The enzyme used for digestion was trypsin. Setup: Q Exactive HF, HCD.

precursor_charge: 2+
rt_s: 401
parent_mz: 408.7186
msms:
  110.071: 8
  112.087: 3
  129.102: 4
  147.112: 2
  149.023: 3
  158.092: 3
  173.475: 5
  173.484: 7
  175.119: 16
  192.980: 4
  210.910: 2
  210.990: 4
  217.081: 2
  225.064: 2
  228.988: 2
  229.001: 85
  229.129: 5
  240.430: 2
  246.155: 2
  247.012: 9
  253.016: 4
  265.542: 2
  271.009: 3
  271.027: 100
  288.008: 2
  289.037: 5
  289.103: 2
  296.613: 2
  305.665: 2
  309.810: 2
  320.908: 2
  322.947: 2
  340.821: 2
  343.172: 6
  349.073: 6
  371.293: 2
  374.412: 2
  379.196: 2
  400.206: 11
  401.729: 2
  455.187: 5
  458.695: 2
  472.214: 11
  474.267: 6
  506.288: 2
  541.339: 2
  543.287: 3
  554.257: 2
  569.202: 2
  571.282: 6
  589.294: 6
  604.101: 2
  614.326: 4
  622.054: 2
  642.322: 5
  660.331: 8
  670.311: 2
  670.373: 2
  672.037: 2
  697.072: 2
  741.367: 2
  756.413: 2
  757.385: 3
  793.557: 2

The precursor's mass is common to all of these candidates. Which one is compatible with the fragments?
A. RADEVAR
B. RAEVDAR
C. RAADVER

Best fit: A
The matched b and y ions number 9 for A, 6 for B and 4 for C.

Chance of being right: 0.99
Peaks accounted for:
| m/z | ion |
|---|---|
| 112.087 | immonium R-17 |
| 158.092 | y1-17 |
| 175.119 | y1 |
| 229.129 | y2-17 |
| 246.155 | y2 |
| 343.172 | b3 |
| 400.206 | prec-17^2 |
| 455.187 | b4-17 |
| 472.214 | b4 |
| 474.267 | y4 |
| 543.287 | a5 |
| 554.257 | b5-17 |
| 571.282 | b5 |
| 589.294 | y5 |
| 614.326 | a6 |
| 642.322 | b6 |
| 660.331 | y6 |